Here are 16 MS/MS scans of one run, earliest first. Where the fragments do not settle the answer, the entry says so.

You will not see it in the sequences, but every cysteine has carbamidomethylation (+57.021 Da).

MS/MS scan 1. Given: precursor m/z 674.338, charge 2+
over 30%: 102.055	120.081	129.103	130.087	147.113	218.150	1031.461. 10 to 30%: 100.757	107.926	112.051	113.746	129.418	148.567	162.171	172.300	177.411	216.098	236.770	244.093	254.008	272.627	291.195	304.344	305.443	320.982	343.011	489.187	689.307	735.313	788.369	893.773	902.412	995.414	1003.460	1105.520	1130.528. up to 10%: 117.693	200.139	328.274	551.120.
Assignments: 102.055 E immonium, 129.103 y1-H2O, 130.087 y1-NH3, 147.113 y1, 200.139 y2-H2O, 216.098 internal NE-CO, 218.150 y2, 244.093 internal NE, 489.187 b4, 689.307 b6, 788.369 b7, 902.412 b8, 1003.460 a9, 1031.461 b9, 1130.528 b10
Best match: RGCDVTVNEVAK [0.99]
Elemental formula: C54H94N18O20S; Share of listed intensity explained: 65%; Measured neutral mass: 1346.661 Da

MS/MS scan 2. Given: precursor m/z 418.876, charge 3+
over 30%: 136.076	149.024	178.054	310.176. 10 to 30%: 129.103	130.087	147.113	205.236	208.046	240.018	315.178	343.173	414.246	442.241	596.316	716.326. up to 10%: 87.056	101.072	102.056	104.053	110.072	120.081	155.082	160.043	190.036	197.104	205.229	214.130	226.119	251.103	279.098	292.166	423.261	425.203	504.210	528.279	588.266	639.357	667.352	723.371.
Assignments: 102.056 E immonium, 129.103 y1-H2O, 130.087 y1-NH3, 136.076 Y immonium, 147.113 y1, 155.082 internal PG, 197.104 b2-NH3, 214.130 b2, 226.119 internal PGA, 251.103 internal YD-CO, 279.098 internal YD, 292.166 y2-H2O, 310.176 y2, 315.178 a3, 343.173 b3, 414.246 a4, 425.203 y3, 442.241 b4, 504.210 internal PGAYD, 588.266 y4, 596.316 b6, 639.357 a7, 667.352 b7, 716.326 y6
Best match: GREVPGAYDYK [0.99]
Elemental formula: C56H83N15O18; Share of listed intensity explained: 58%; Measured neutral mass: 1253.606 Da

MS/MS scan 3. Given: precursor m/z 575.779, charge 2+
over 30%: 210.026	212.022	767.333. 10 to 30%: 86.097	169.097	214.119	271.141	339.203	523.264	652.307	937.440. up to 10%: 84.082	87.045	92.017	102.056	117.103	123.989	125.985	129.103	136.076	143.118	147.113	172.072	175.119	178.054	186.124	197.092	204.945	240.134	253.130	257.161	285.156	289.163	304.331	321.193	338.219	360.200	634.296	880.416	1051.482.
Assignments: 86.097 L/I immonium, 102.056 E immonium, 136.076 Y immonium, 172.072 internal NG, 175.119 y1, 186.124 a2, 197.092 b2-NH3, 214.119 b2, 253.130 b3-H2O, 271.141 b3, 285.156 internal NGI, 289.163 y2, 360.200 y3, 523.264 y4, 634.296 y5-H2O, 652.307 y5, 767.333 y6, 880.416 y7, 937.440 y8, 1051.482 y9
Best match: VNGIDEYANR [0.99]
Elemental formula: C48H75N15O18; Share of listed intensity explained: 47%; Measured neutral mass: 1149.543 Da

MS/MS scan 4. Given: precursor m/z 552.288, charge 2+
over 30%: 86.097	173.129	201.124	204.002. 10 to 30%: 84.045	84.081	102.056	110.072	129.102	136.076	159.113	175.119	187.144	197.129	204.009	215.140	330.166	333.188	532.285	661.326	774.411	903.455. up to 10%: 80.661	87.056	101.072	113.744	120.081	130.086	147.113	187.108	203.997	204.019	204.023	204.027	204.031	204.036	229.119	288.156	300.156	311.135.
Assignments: 84.045 E-H2O immonium, 86.097 L/I immonium, 101.072 Q immonium, 102.056 E immonium, 173.129 a2, 175.119 y1, 201.124 b2, 330.166 b3, 333.188 y3, 532.285 y5, 661.326 y6, 774.411 y7, 903.455 y8
Best match: SLEIEAQASR [0.99]
Elemental formula: C45H78N14O18; Share of listed intensity explained: 60%; Measured neutral mass: 1102.561 Da

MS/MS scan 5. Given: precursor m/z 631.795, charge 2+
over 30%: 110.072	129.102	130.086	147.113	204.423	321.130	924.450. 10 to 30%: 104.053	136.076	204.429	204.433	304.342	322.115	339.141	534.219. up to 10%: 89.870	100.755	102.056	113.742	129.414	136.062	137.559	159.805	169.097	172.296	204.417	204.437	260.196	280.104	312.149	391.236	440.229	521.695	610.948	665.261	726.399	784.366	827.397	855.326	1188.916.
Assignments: 104.053 M immonium, 110.072 H immonium, 129.102 y1-H2O, 130.086 y1-NH3, 136.076 Y immonium, 147.113 y1, 169.097 internal PA, 260.196 y2, 321.130 b3-H2O, 322.115 b3-NH3, 339.141 b3, 391.236 y3, 534.219 internal PAYSD, 665.261 internal PAYSDM, 827.397 y7, 855.326 b8-NH3, 924.450 y8
Best match: SNHPAYSDMIK [0.99]
Elemental formula: C54H83N15O18S; Share of listed intensity explained: 66%; Measured neutral mass: 1261.575 Da

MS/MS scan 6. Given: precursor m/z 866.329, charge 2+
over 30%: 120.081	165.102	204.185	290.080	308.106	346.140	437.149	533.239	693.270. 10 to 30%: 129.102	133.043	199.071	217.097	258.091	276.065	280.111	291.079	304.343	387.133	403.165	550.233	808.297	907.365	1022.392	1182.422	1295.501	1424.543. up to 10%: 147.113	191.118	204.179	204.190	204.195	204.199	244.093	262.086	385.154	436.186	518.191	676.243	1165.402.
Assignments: 120.081 F immonium, 129.102 y1-H2O, 133.043 C(cam) immonium, 147.113 y1, 258.091 internal CP, 262.086 internal CE-CO, 276.065 internal CD, 280.111 a2, 290.080 internal CE, 308.106 b2, 385.154 internal CEL-H2O, 387.133 internal PCE, 403.165 internal CEL, 436.186 y3, 437.149 b3, 518.191 internal ELCD, 533.239 y4, 550.233 b4, 676.243 y5-NH3, 693.270 y5, 808.297 y6, 907.365 y7, 1022.392 y8, 1165.402 y9-NH3, 1182.422 y9, 1295.501 y10, 1424.543 y11
Best match: FCELCDVDCPCEK [0.99]
Elemental formula: C69H106N18O26S4; Share of listed intensity explained: 68%; Measured neutral mass: 1730.643 Da

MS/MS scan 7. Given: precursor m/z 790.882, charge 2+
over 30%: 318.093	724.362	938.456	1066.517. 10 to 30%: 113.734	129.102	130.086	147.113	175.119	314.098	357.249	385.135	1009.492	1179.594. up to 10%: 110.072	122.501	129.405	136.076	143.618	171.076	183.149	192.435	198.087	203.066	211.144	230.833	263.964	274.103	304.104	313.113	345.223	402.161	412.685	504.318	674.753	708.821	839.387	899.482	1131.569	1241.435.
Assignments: 136.076 Y immonium, 175.119 y1, 198.087 b2-H2O, 203.066 internal SD, 274.103 internal SDA, 313.113 b3-H2O, 314.098 b3-NH3, 345.223 y3, 385.135 b4-NH3, 402.161 b4, 724.362 y6, 839.387 y7, 938.456 y8, 1009.492 y9, 1066.517 y10, 1179.594 y11
Best match: QSDALGAVDYSEAVR [0.99]
Elemental formula: C66H105N19O26; Share of listed intensity explained: 56%; Measured neutral mass: 1579.749 Da

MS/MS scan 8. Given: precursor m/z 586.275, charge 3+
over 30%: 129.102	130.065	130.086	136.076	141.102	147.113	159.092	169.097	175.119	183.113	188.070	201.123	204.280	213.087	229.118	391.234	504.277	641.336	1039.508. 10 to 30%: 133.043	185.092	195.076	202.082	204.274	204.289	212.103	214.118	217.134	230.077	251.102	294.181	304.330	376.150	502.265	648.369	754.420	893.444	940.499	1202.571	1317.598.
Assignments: 129.102 y1-H2O, 130.086 y1-NH3, 136.076 Y immonium, 147.113 y1, 201.123 a2, 229.118 b2, 294.181 y2, 376.150 internal PDY, 391.234 y3, 502.265 y4-H2O, 648.369 y5, 1039.508 y8, 1202.571 y9, 1317.598 y10
Best match: IDNPDYFEDKEPFK [0.99]
Elemental formula: C81H113N17O27; Share of listed intensity explained: 40%; Measured neutral mass: 1755.803 Da

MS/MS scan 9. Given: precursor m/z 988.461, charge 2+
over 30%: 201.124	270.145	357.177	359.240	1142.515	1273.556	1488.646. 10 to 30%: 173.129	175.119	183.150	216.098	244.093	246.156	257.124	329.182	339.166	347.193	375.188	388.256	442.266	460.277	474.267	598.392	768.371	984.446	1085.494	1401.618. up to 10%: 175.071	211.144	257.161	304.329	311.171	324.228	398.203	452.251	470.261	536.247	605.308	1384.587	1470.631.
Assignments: 173.129 a2, 175.071 internal SS, 175.119 y1, 201.124 b2, 216.098 internal SQ, 246.156 y2, 270.145 b3-H2O, 311.171 internal ISQ-H2O, 329.182 internal ISQ, 347.193 a4, 357.177 b4-H2O, 359.240 y3, 375.188 b4, 470.261 b5-H2O, 474.267 y4, 605.308 y5, 768.371 y6, 984.446 y8, 1085.494 y9, 1142.515 y10, 1273.556 y11, 1384.587 y12-NH3, 1401.618 y12, 1470.631 y13-H2O, 1488.646 y13
Best match: ISSSISQMGTSEYMDIAR [0.99]
Elemental formula: C81H134N22O31S2; Share of listed intensity explained: 80%; Measured neutral mass: 1974.907 Da

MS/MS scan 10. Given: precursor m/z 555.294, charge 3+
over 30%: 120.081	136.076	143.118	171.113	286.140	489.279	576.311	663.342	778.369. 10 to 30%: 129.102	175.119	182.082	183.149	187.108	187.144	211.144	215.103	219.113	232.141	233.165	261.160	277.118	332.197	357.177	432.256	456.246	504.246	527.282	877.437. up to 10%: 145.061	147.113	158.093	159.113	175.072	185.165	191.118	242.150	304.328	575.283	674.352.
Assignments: 120.081 F immonium, 143.118 a2, 145.061 internal SG, 158.093 y1-NH3, 171.113 b2, 175.072 internal SS, 175.119 y1, 187.108 internal DV-CO, 191.118 internal AF-CO, 215.103 internal DV, 219.113 internal AF, 232.141 y2, 233.165 internal FI-CO, 242.150 b3, 261.160 internal FI, 286.140 internal VAD, 332.197 internal AFI, 357.177 b4, 432.256 y4, 456.246 b5, 489.279 y5, 527.282 b6, 576.311 y6, 663.342 y7, 674.352 b7, 778.369 y8, 877.437 y9
Best match: AVADVAFIVDSSGSIGR [0.50]; else AVADVAFLVDSSGSIGR [0.50]
Measured neutral mass: 1662.860 Da

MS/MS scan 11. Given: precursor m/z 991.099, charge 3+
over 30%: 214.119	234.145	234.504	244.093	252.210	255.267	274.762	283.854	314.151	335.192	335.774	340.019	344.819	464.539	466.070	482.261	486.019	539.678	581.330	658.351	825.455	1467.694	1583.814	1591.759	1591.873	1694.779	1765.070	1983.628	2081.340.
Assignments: 214.119 b2, 234.145 y2, 335.192 y3, 482.261 y4, 581.330 y5, 825.455 y7, 1467.694 y13
Best match: VNLFCHENCQDSPGCDNVMIVFTSK [0.90]
Elemental formula: C124H191N35O42S4; Share of listed intensity explained: 35%; Measured neutral mass: 2970.275 Da

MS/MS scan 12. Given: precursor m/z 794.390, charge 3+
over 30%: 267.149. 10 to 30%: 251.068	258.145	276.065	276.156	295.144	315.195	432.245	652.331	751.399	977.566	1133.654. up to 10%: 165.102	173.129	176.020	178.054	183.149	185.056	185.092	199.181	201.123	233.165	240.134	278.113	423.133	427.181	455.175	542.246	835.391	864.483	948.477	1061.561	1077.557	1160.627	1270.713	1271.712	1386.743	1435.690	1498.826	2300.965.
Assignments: 185.092 internal PS, 258.145 y2-H2O, 267.149 a2, 276.065 internal CD, 276.156 y2, 278.113 internal GYG, 295.144 b2, 423.133 internal FCD, 427.181 a3, 432.245 y4, 455.175 b3, 542.246 internal PSELD, 652.331 y6, 751.399 y7, 864.483 y8, 977.566 y9, 1133.654 y11, 1270.713 y12, 1271.712 y12 M+1, 1498.826 y14
Best match: FFCDPSELDHGVLIVGYGVEK [0.99]
Elemental formula: C109H161N25O33S; Share of listed intensity explained: 74%; Measured neutral mass: 2380.148 Da

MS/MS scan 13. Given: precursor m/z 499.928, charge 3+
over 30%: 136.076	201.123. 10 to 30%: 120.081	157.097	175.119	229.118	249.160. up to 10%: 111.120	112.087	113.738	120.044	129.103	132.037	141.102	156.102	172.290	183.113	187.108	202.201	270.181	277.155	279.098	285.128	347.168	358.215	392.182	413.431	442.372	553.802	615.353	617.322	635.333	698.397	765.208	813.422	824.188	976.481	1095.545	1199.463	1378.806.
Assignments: 112.087 R-NH3 immonium, 136.076 Y immonium, 175.119 y1, 201.123 a2, 229.118 b2, 249.160 internal LY-CO, 277.155 internal LY, 279.098 internal YD, 347.168 y3, 358.215 y6++, 392.182 b3, 553.802 y9++, 635.333 y10++, 698.397 y6-NH3, 813.422 y7-NH3, 976.481 y8-NH3
Best match: DLYLYDVLRGDR [0.90]
Elemental formula: C67H104N18O21; Share of listed intensity explained: 76%; Measured neutral mass: 1496.762 Da

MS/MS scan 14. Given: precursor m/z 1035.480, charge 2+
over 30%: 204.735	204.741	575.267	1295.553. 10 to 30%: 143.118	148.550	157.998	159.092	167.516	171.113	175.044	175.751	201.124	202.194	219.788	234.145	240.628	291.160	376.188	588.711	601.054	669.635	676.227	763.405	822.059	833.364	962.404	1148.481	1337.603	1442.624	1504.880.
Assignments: 143.118 a2, 159.092 W immonium, 171.113 b2, 234.145 y2, 575.267 y5, 833.364 y8, 962.404 y9, 1148.481 y10, 1295.553 y11, 1442.624 y12
Best match: GLGETVAFFWEGNSPEDSK [0.90]
Elemental formula: C93H132N22O32; Share of listed intensity explained: 37%; Measured neutral mass: 2068.945 Da

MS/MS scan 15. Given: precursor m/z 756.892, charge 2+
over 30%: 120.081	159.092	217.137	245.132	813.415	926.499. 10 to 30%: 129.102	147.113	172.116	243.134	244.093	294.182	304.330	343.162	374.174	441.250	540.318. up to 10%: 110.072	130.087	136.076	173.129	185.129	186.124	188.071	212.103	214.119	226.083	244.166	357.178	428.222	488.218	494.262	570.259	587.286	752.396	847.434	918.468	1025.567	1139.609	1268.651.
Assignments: 120.081 F immonium, 129.102 y1-H2O, 130.087 y1-NH3, 147.113 y1, 186.124 internal NV-CO, 214.119 internal NV, 217.137 a2, 226.083 internal EN-H2O, 243.134 internal LE, 244.093 internal EN, 245.132 b2, 294.182 y2, 343.162 internal ENV, 357.178 internal LEN, 374.174 b3, 441.250 y3, 488.218 b4, 540.318 y4, 570.259 b5-NH3, 587.286 b5, 813.415 y7, 926.499 y8, 1025.567 y9, 1139.609 y10, 1268.651 y11
Best match: MLENVLGTDVFFK [0.99]
Elemental formula: C70H109N15O20S; Share of listed intensity explained: 78%; Measured neutral mass: 1511.769 Da

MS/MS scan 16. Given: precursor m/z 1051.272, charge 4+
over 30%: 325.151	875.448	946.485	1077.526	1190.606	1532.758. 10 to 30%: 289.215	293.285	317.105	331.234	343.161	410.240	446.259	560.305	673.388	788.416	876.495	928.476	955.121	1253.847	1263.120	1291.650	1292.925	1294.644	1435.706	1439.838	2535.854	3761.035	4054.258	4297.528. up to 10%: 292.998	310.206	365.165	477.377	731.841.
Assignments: 331.234 y3, 343.161 internal DLN, 446.259 y4, 560.305 y5, 673.388 y6, 788.416 y7, 875.448 y8, 928.476 y9-H2O, 946.485 y9, 1077.526 y10, 1190.606 y11, 1291.650 y12, 1294.644 b12, 1435.706 y14, 1532.758 y15
Best match: VIESGPNDHVFVYFTDHGAPGLVAFPSGTLMASDLNDAIK [0.90]
Elemental formula: C190H285N47O59S; Share of listed intensity explained: 63%; Measured neutral mass: 4201.059 Da

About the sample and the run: Digestion of the proteins employed trypsin. The spectra were recorded on Q Exactive.